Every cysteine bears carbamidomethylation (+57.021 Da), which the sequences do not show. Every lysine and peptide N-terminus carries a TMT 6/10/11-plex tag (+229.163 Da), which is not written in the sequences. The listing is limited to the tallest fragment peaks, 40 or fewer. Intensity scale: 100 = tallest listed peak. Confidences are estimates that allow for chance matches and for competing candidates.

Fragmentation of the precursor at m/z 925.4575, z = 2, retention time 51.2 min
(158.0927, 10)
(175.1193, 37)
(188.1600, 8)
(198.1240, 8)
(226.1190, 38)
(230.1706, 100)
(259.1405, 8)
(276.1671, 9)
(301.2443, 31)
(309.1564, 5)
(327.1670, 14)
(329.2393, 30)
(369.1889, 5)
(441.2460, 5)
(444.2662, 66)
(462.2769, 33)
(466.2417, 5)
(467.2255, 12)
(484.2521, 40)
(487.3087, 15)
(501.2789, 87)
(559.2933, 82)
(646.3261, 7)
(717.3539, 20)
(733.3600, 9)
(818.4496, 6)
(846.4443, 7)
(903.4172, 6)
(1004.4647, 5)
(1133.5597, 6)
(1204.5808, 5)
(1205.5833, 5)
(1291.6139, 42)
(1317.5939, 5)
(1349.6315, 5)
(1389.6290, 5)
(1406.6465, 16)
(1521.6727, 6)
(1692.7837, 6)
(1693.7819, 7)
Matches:
* VDN(+0.98)SSLTGESEPQTR: firm
Molecular formula: C72[13C]4H125N20[15N]O32
Error: +5.4 ppm
Share of listed intensity explained: 87%
Backbone bonds with an ion: 11 of 14
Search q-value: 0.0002
Order not shown by the fragments: G8-E9, S10-E11, P12-Q13
Interpreted peaks:
(158.0927, 10) = y1-NH3
(175.1193, 37) = y1
(188.1600, 8) = ?
(198.1240, 8) = internal PQ-CO
(226.1190, 38) = internal PQ
(230.1706, 100) = whole tag
(259.1405, 8) = y2-NH3
(276.1671, 9) = y2
(301.2443, 31) = a1
(309.1564, 5) = internal PQT-H2O
(327.1670, 14) = internal PQT
(329.2393, 30) = b1
(369.1889, 5) = ?
(441.2460, 5) = ?
(444.2662, 66) = b2
(462.2769, 33) = ?
(466.2417, 5) = ?
(467.2255, 12) = ?
(484.2521, 40) = y4-NH3
(487.3087, 15) = ?
(501.2789, 87) = y4
(559.2933, 82) = b3
(646.3261, 7) = b4
(717.3539, 20) = y6
(733.3600, 9) = b5
(818.4496, 6) = a6
(846.4443, 7) = b6
(903.4172, 6) = y8
(1004.4647, 5) = y9
(1133.5597, 6) = b9
(1204.5808, 5) = y11
(1205.5833, 5) = y11 iso1
(1291.6139, 42) = y12
(1317.5939, 5) = ?
(1349.6315, 5) = b11
(1389.6290, 5) = ?
(1406.6465, 16) = y13
(1521.6727, 6) = y14
(1692.7837, 6) = ?
(1693.7819, 7) = ?

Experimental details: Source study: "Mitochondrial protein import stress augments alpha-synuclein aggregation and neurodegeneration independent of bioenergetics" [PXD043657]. The origin of the sample is Mus musculus. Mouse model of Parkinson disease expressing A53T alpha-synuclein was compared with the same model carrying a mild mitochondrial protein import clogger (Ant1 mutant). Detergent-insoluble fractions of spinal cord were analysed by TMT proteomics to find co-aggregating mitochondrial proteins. Sample conditions: material: spinal cord, Triton X-100 insoluble fraction; extract: 0.5% Triton X-100 insoluble fraction. Proteins were proteolysed with trypsin. Measurements were performed with Orbitrap Fusion Lumos as the instrument.